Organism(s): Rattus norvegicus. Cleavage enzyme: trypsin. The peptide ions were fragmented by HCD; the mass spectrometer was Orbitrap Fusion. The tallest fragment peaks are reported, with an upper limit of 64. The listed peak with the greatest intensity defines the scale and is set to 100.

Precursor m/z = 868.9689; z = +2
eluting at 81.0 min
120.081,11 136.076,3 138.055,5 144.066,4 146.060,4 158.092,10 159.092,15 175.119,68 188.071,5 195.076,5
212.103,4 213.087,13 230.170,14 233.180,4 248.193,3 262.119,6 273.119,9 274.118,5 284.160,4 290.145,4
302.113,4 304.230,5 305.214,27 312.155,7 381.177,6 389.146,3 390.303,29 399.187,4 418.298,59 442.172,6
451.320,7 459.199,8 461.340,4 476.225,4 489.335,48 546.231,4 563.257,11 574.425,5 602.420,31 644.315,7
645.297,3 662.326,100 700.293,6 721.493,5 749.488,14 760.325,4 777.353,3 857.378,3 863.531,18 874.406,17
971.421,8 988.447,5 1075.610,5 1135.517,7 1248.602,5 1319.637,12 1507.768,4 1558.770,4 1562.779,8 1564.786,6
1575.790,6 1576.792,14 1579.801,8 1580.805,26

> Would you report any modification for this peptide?
Yes. On the peptide: a TMTpro tag on the N-terminus.

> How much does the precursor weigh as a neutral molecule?
(m/z − 1.00728) × 2 = 1735.923 Da.

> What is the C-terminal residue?
Arginine, written R.

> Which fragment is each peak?
  175.119 y1 +R
  290.145 y2 +D
  476.225 y3 +W
  563.257 y4 +S
  662.326 y5 +V
  777.353 y6 +D
  874.406 y7 +P
  988.447 y8 +N
  1135.517 y9 +F
  1248.602 y10 +L
  1319.637 y11 +A
  418.298 b1 +(tmtpro)-L
  489.335 b2 +A
  602.420 b3 +L
  749.488 b4 +F
  863.531 b5 +N
  1075.610 b7 +PD
  158.092 y1-NH3
  273.119 y2-NH3
  459.199 y3-NH3
  546.231 y4-NH3
  644.315 y5-H2O
  645.297 y5-NH3
  760.325 y6-NH3
  857.378 y7-NH3
  971.421 y8-NH3
  390.303 a1
  461.340 a2
  574.425 a3
  721.493 a4
  212.103 internal NP
  213.087 internal PD
  262.119 internal FN
  274.118 internal SW
  302.113 internal WD
  312.155 internal PDV
  389.146 internal SWD
  399.187 internal PDVS
  700.293 internal PDVSWD
  120.081 imm(F)
  159.092 imm(W)
  305.214 tag ion

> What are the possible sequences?
1. (tmtpro)-LALFNPDVSWDR, probability 99%

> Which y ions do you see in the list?
y1, y2, y3, y4, y5, y6, y7, y8, y9, y10 and y11.

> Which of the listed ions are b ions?
b1, b2, b3, b4, b5 and b7.